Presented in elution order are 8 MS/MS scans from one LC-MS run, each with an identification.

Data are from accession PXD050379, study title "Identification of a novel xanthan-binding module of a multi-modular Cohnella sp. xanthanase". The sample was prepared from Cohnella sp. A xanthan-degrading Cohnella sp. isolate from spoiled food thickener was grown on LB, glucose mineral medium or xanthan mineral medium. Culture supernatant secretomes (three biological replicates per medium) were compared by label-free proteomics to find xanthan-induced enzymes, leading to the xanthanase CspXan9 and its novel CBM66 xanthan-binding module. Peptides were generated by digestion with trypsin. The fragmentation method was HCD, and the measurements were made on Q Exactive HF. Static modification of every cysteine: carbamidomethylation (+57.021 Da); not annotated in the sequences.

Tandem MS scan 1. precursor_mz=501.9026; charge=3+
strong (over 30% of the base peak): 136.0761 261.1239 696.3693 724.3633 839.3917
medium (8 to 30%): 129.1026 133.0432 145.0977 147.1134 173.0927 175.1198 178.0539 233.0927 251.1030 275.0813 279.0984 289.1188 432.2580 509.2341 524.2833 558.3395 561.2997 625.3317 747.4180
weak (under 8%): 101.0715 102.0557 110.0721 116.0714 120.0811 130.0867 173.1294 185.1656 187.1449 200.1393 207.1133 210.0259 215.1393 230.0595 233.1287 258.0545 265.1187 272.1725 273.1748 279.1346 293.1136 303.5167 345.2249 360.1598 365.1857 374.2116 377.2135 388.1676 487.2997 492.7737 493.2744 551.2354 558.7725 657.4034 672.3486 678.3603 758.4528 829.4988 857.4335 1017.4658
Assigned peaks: 147.1134 = y1, 365.1857 = y3, 672.3486 = y6, 857.4335 = y8, 1017.4658 = y9, 509.2341 = y9++, 558.7725 = y10++, 275.0813 = b2, 388.1676 = b3, 129.1026 = y1-H2O, 130.0867 = y1-NH3, 258.0545 = b2-NH3, 133.0432 = a1, 101.0715 = immonium Q, 110.0721 = immonium H
ID: CNIVCGQGHLAM(ox)K (fairly confident)

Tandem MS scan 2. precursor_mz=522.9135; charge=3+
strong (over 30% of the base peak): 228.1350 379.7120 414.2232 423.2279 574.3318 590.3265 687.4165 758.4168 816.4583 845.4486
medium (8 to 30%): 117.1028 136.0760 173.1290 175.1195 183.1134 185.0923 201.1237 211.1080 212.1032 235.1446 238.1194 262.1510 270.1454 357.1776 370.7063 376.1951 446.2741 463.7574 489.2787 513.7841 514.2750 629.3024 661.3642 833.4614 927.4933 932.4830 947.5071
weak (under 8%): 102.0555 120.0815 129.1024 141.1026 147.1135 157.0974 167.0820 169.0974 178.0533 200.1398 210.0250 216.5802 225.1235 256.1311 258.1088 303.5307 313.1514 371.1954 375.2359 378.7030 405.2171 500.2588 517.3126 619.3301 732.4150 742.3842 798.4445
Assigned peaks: 175.1195 = y1, 500.2588 = y4, 629.3024 = y5, 742.3842 = y6, 235.1446 = a2, 102.0555 = immonium E, 120.0815 = immonium F, 136.0760 = immonium Y
ID: VYENGDFIETSHR (fairly confident)
Probable second peptide in the scan: LSSPATLNSR, 2+, precursor 523.29. Ions: 201.1237 = b2, 262.1510 = y2, 376.1951 = y3, 489.2787 = y4, 590.3265 = y5, 661.3642 = y6, 758.4168 = y7, 845.4486 = y8, 932.4830 = y9

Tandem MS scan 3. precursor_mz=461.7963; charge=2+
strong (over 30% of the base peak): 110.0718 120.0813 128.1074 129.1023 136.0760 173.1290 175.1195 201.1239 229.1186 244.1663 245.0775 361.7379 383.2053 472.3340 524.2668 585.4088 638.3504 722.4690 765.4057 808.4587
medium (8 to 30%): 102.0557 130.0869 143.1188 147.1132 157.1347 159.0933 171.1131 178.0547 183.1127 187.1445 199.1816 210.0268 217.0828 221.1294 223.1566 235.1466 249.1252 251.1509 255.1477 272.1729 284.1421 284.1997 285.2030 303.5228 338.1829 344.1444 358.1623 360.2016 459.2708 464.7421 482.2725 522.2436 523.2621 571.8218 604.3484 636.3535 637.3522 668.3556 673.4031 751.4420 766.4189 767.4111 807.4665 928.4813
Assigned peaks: 175.1195 = y1, 585.4088 = y5, 722.4690 = y6, 361.7379 = y6++, 201.1239 = b2, 338.1829 = b3, 183.1127 = b2-H2O, 173.1290 = a2, 110.0718 = immonium H
ID: TVHIALLR (fairly confident)
Probable second peptide in the scan: LDEVYPWTHPK, 3+, precursor 462.24. Ions: 147.1132 = y1, 229.1186 = b2, 244.1663 = y2, 358.1623 = b3, 482.2725 = y4, 668.3556 = y5, 765.4057 = y6

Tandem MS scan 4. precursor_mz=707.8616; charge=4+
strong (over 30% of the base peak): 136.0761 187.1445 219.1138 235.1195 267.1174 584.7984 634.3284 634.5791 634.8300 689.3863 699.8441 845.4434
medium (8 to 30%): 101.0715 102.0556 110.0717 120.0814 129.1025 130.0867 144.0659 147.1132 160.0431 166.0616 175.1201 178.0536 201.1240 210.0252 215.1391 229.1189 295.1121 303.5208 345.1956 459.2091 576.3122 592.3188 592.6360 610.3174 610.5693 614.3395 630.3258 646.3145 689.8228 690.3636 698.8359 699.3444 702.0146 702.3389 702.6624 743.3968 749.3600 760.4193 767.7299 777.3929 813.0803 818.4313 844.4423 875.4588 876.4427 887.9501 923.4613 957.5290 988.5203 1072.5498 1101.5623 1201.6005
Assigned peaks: 147.1132 = y1, 592.3188 = y6, 689.3863 = y7, 345.1956 = y7++, 760.4193 = y8, 875.4588 = y9, 988.5203 = y10, 777.3929 = y15++, 923.4613 = y17++, 813.0803 = y22+++, 845.4434 = y23+++, 634.3284 = y23++++, 295.1121 = b2, 129.1025 = y1-H2O, 130.0867 = y1-NH3, 743.3968 = y8-NH3, 614.3395 = y12-NH3++, 267.1174 = a2, 576.3122 = int. PHVEI, 101.0715 = immonium Q, 102.0556 = immonium E, 110.0717 = immonium H, 136.0761 = immonium Y, 634.5791 = y23++++ 13C, 634.8300 = y23++++ 13C2
ID: YMPHVEIIEYHGDQKLDAPSGTSIK (fairly confident)

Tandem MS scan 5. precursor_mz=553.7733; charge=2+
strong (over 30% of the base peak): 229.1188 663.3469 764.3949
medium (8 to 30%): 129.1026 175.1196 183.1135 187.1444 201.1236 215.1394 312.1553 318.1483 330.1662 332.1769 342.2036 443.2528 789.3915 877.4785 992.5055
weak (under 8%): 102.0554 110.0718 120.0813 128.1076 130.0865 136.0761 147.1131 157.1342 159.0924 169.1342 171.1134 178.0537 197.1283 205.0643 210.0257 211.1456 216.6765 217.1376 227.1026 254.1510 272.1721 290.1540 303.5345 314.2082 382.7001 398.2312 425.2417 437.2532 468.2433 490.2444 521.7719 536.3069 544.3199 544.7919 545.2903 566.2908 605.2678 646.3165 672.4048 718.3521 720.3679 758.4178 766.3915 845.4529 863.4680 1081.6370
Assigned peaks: 175.1196 = y1, 272.1721 = y2, 490.2444 = y4, 605.2678 = y5, 718.3521 = y6, 789.3915 = y7, 205.0643 = b2, 318.1483 = b3, 254.1510 = b3-CH4SO, 290.1540 = a3, 521.7719 = prec-CH4SO++
ID: M(ox)GLALDMSPR (fairly confident)

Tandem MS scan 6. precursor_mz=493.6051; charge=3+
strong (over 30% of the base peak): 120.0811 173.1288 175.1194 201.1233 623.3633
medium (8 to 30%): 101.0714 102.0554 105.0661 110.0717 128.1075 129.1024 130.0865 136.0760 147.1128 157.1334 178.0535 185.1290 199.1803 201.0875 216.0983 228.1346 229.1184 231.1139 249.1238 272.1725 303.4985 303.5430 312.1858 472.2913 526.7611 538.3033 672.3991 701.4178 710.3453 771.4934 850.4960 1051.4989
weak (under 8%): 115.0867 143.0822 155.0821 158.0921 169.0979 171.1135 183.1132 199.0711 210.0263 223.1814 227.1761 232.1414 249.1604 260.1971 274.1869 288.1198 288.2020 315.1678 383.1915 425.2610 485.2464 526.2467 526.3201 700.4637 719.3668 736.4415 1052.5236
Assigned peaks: 175.1194 = y1, 425.2610 = y3, 526.3201 = y4, 623.3633 = y5, 312.1858 = y5++, 736.4415 = y6, 850.4960 = y7, 229.1184 = b2, 158.0921 = y1-NH3, 201.1233 = a2, 288.1198 = int. AES, 315.1678 = int. SLN, 102.0554 = immonium E, 110.0717 = immonium H
ID: VEAESLNIPTLHR (confident)

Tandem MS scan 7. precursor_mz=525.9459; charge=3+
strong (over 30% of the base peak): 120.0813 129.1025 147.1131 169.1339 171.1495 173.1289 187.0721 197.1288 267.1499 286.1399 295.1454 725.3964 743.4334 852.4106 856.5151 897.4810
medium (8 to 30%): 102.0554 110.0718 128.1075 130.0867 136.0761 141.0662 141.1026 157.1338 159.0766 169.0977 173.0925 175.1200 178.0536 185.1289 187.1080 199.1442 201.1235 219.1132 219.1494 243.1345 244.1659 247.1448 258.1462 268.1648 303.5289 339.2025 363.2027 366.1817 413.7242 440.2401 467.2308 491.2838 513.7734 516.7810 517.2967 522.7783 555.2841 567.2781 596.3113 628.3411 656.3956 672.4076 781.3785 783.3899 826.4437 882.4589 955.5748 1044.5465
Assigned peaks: 147.1131 = y1, 491.2838 = y5, 628.3411 = y6, 725.3964 = y7, 363.2027 = y7++, 826.4437 = y8, 413.7242 = y8++, 897.4810 = y9, 1044.5465 = y10, 522.7783 = y10++, 596.3113 = y11++, 187.0721 = b2, 286.1399 = b3, 129.1025 = y1-H2O, 130.0867 = y1-NH3, 440.2401 = y9-H2O++, 513.7734 = y10-H2O++, 159.0766 = a2, 258.1462 = a3, 366.1817 = int. FFA, 467.2308 = int. FFAT, 110.0718 = immonium H, 120.0813 = immonium F
ID: ADVVFFATPHGVSTK (confident)

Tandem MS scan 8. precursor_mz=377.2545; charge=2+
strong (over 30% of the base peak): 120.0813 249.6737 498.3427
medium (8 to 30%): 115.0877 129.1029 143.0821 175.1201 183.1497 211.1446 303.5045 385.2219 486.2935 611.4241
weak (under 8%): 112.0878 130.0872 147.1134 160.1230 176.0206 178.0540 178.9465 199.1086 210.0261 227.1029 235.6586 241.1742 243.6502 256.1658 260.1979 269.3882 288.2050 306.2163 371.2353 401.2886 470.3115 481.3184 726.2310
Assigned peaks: 175.1201 = y1, 288.2050 = y2, 401.2886 = y3, 498.3427 = y4, 249.6737 = y4++, 611.4241 = y5, 306.2163 = y5++, 143.0821 = b2, 256.1658 = b3, 481.3184 = y4-NH3, 115.0877 = a2, 183.1497 = int. LP-CO, 211.1446 = int. LP, 112.0878 = immonium R-NH3
ID: AALPLLR (fairly confident); alternatively AALPILR (doubtful)
I/L variants: identical fragment masses.